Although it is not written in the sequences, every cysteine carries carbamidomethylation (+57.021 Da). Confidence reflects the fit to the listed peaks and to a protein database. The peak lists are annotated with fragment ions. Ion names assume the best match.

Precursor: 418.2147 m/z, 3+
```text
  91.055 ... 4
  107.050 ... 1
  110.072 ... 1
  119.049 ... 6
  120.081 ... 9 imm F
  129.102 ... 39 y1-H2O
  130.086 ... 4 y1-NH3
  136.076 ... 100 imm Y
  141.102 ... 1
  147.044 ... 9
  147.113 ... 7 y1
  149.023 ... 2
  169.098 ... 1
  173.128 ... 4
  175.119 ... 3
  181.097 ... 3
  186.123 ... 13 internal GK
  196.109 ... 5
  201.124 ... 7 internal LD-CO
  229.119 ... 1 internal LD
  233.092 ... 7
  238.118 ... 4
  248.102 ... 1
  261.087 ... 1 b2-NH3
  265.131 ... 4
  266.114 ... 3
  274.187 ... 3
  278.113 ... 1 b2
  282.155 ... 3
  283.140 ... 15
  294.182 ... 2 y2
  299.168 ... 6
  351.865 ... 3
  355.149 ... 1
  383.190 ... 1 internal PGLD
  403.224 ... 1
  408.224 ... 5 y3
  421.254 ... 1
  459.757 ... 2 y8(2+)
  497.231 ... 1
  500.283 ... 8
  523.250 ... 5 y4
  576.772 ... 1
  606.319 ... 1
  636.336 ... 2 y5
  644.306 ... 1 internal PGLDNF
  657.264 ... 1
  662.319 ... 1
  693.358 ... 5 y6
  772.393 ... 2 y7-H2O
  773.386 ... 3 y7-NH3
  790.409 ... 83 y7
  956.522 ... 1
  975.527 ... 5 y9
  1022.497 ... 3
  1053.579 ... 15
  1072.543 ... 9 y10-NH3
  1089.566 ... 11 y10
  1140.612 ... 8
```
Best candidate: YNGKPGLDNFK, 99%
Modifications: none; Elemental formula: C57H85N15O17; Calculated mass: 1251.6248 Da; Explained intensity: 70%; Precursor neutral mass: 1251.622 Da; Order taken from the database: none

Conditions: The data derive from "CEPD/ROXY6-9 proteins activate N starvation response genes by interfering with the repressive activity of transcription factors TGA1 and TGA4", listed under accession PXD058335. Taxonomy: Arabidopsis thaliana. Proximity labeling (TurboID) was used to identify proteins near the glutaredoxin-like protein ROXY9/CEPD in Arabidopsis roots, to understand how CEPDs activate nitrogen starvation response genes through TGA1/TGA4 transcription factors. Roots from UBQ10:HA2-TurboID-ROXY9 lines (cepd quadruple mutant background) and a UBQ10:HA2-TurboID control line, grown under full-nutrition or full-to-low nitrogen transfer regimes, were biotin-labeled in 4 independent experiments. The proteins underwent trypsin digestion. Analysis was carried out on Q Exactive HF. Peaks come from MaxQuant's processed lists, in which most multiply charged fragments are given as 1+.